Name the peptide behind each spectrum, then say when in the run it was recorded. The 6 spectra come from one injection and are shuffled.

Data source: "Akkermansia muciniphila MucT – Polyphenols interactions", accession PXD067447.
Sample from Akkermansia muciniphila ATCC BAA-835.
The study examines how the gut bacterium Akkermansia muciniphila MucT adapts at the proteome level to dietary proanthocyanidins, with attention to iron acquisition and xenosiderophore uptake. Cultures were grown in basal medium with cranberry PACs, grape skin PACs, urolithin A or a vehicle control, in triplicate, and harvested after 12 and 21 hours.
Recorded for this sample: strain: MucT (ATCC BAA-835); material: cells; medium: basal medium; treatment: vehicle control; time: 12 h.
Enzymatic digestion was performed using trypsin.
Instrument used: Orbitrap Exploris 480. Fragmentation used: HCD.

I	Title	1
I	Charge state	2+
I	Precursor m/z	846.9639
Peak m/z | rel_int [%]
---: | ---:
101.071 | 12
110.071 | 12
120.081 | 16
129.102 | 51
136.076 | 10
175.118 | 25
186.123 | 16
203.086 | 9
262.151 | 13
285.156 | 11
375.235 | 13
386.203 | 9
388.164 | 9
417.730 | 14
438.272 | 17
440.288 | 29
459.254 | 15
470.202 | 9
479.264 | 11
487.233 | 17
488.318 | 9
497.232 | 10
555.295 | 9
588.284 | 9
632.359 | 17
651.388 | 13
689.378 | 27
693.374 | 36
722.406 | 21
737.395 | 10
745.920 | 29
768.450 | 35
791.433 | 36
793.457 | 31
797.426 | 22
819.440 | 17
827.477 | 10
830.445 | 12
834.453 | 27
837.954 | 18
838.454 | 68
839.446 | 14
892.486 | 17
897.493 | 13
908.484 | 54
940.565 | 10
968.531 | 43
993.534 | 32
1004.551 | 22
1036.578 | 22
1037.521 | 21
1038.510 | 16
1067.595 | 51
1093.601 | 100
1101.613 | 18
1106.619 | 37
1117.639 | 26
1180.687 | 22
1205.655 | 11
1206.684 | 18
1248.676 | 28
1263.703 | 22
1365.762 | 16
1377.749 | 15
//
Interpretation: VCLNGLGKDAAYIISR, secure
Fragment ions: 136.076 immonium Y; 175.118 y1; 186.123 internal GK; 203.086 b2; 262.151 y2; 285.156 internal LNG; 375.235 y3; 386.203 internal KDAA; 388.164 internal CLNG; 470.202 b5-NH3; 487.233 b5; 488.318 y4; 632.359 y12++; 651.388 y5; 689.378 y13++; 745.920 y14++; 793.457 y7; 797.426 y15++; 837.954 precursor-H2O++; 908.484 y8; 1036.578 y9; 1093.601 y10; 1206.684 y11; 1263.703 y12; 1377.749 y13
RT: 33.6 min

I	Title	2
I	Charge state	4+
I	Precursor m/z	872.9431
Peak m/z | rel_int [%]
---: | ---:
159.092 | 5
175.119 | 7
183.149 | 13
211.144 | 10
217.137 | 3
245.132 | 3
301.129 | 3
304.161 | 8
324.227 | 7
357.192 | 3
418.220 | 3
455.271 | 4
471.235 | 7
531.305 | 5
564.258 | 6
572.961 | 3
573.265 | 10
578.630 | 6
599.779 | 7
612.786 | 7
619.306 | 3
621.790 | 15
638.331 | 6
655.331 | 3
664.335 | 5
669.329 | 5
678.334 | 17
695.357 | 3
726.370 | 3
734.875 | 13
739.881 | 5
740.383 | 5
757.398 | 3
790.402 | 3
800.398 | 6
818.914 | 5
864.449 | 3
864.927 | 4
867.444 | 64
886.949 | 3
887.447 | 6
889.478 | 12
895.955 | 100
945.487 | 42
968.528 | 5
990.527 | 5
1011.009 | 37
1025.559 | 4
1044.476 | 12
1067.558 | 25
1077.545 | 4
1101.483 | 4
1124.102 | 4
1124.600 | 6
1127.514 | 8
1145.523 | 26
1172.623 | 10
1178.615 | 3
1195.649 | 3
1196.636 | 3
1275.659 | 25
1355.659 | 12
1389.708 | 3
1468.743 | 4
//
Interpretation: NFRLPEDGDTPIIMVGPGTGIAPFRAFWEER, secure
Fragment ions: 159.092 immonium W; 175.119 y1; 183.149 internal LP-CO; 211.144 internal LP; 217.137 internal IM-CO; 245.132 internal IM; 304.161 y2; 324.227 internal PII; 418.220 b3; 455.271 internal PIIM; 531.305 b4; 564.258 b10-H2O++; 573.265 b10++; 578.630 y15+++; 612.786 b11-H2O++; 619.306 y9++; 621.790 b11++; 669.329 b12-H2O++; 678.334 b12++; 726.370 b13-NH3++; 734.875 b13++; 739.881 y12++; 740.383 y12++ isotope; 757.398 b6; 790.402 y13++; 800.398 b14++; 818.914 y14++; 867.444 y15++; 886.949 y16-H2O++; 887.447 y16-NH3++; 895.955 y16++; 945.487 y17++; 1011.009 y18++; 1044.476 b9; 1067.558 y19++; 1124.102 y20++; 1124.600 y20++ isotope; 1127.514 b10-H2O; 1145.523 b10; 1172.623 y21++; 1355.659 b12; 1468.743 b13
RT: 47.8 min

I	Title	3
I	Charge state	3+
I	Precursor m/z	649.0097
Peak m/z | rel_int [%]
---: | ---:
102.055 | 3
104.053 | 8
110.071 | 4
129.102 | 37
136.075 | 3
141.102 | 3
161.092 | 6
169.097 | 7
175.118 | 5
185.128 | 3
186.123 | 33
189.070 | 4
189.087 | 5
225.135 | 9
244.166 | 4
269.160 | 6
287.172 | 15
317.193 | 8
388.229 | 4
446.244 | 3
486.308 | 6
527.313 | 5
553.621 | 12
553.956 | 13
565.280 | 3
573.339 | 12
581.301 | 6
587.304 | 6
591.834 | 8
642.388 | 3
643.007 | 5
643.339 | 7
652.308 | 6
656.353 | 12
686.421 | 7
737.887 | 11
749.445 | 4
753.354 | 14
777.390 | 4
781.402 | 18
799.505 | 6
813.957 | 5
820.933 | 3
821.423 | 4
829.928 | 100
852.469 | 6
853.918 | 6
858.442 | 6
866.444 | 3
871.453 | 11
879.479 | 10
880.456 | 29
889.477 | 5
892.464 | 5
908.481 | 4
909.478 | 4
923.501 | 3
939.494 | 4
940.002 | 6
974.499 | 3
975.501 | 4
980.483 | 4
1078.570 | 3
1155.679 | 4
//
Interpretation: GKTPSYEEALPALRDAAR, secure
Fragment ions: 102.055 immonium E; 136.075 immonium Y; 169.097 b2-NH3; 175.118 y1; 185.128 internal AL; 186.123 b2; 269.160 b3-H2O; 287.172 b3; 317.193 y3; 527.313 y10++; 553.621 y15+++; 553.956 y15+++ isotope; 587.304 y16+++; 591.834 y11++; 643.007 precursor-H2O+++; 643.339 precursor-NH3+++; 656.353 y12++; 737.887 y13++; 781.402 y14++; 821.423 y15-NH3++; 829.928 y15++; 852.469 y8-NH3; 871.453 y16-H2O++; 880.456 y16++
Probably co-isolated: GMENLTSCVTSR, 2+, precursor 649.30. Ions: 189.070 b2; 565.280 y5; 652.308 y6; 753.354 y7; 866.444 y8; 980.483 y9
RT: 25.6 min

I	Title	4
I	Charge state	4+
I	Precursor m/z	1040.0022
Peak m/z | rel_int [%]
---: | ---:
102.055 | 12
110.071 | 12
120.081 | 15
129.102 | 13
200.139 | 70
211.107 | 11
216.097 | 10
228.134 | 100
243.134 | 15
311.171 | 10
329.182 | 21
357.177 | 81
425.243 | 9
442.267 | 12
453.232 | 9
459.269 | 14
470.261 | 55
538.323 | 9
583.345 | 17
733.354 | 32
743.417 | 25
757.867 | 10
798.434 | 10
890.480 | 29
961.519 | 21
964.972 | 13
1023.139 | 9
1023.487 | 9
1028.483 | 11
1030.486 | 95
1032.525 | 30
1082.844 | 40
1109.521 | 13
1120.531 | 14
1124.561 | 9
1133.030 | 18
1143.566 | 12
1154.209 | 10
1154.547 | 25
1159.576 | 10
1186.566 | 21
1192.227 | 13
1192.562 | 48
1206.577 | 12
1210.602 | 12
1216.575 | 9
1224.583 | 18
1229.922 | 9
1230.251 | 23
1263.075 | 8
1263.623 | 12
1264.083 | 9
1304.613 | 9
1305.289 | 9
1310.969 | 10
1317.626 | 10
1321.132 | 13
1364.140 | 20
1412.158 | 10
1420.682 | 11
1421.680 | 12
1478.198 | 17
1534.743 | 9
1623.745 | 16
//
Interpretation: NLELLNTIYQDISDLFHQAGIEDFSHLPAEPEECKK, probable
Fragment ions: 102.055 immonium E; 110.071 immonium H; 120.081 immonium F; 129.102 y1-H2O; 200.139 a2; 211.107 b2-NH3; 216.097 internal NT; 228.134 b2; 243.134 internal LE; 329.182 a3; 357.177 b3; 442.267 a4; 453.232 b4-NH3; 470.261 b4; 583.345 b5; 733.354 y6; 757.867 y13++; 798.434 b7; 1028.483 y27+++; 1030.486 y9; 1082.844 y28+++; 1120.531 y29+++; 1133.030 y20++; 1143.566 y10; 1154.209 y30+++; 1154.547 y30+++ isotope; 1192.227 y31+++; 1192.562 y31+++ isotope; 1206.577 y21++; 1229.922 y32+++; 1230.251 y32+++ isotope; 1364.140 y24++; 1412.158 y25-NH3++; 1420.682 y25++; 1478.198 y26++; 1623.745 y28++
RT: 56.4 min

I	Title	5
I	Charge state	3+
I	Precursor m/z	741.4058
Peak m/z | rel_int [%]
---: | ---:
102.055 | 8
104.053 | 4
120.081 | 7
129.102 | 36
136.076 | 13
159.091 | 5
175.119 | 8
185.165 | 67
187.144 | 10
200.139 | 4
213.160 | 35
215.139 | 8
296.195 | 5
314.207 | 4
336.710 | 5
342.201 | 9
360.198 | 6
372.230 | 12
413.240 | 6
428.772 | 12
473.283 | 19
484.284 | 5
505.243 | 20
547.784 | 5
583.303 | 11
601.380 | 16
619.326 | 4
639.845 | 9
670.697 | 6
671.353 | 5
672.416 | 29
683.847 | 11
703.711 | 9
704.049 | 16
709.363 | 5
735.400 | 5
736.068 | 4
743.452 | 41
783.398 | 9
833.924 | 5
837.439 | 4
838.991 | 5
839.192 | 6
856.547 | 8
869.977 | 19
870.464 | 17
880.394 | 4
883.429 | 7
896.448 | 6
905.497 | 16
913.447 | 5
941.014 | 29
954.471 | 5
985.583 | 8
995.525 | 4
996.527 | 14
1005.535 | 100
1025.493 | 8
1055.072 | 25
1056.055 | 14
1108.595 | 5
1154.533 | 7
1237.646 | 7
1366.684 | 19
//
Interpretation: IVEAAPREELEEIAAKLNAR, probable
Fragment ions: 102.055 immonium E; 175.119 y1; 185.165 a2; 200.139 internal AK; 213.160 b2; 314.207 a3; 336.710 y6++; 342.201 b3; 360.198 y3; 372.230 y7++; 413.240 b4; 428.772 y8++; 473.283 y4; 601.380 y5; 619.326 b11++; 670.697 y18+++; 672.416 y6; 683.847 b12++; 703.711 y19+++; 704.049 y19+++ isotope; 735.400 precursor-H2O+++; 743.452 y7; 869.977 y15++; 905.497 y16++; 941.014 y17++; 985.583 y9; 995.525 b9; 996.527 y18-H2O++; 1005.535 y18++; 1055.072 y19++; 1108.595 b10; 1237.646 b11; 1366.684 b12
RT: 36.2 min

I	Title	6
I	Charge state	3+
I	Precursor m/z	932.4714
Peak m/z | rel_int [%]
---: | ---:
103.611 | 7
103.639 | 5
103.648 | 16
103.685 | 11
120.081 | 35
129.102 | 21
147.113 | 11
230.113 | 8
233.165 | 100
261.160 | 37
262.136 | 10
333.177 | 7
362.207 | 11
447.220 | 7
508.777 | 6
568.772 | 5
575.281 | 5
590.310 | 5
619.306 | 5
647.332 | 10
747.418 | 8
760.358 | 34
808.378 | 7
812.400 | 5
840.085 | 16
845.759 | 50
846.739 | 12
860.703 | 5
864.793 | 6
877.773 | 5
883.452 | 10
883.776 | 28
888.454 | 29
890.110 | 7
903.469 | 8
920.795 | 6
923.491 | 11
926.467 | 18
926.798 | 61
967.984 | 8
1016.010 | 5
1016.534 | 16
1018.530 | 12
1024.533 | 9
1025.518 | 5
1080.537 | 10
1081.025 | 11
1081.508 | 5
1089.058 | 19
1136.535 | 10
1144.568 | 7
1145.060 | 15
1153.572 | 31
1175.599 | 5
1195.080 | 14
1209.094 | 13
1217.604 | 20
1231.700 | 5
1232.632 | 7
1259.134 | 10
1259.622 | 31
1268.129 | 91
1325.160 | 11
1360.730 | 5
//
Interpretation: FITQEEIERINENYKKGQQNADK, secure
Fragment ions: 120.081 immonium F; 129.102 y1-H2O; 147.113 y1; 230.113 internal TQ; 233.165 a2; 261.160 b2; 262.136 y2; 333.177 y3; 362.207 b3; 447.220 y4; 508.777 y9++; 575.281 y5; 590.310 y10++; 619.306 b5; 647.332 y11++; 760.358 y7; 883.452 y22+++; 888.454 y8; 903.469 y15++; 926.467 precursor-H2O+++; 926.798 precursor-NH3+++; 967.984 y16++; 1016.010 y17-NH3++; 1018.530 b16++; 1024.533 y17++; 1080.537 y18-NH3++; 1089.058 y18++; 1144.568 y19-H2O++; 1145.060 y19-NH3++; 1153.572 y19++; 1209.094 y20-NH3++; 1217.604 y20++; 1259.134 b21-NH3++; 1259.622 y21-NH3++; 1268.129 y21++; 1325.160 b22++
RT: 25.0 min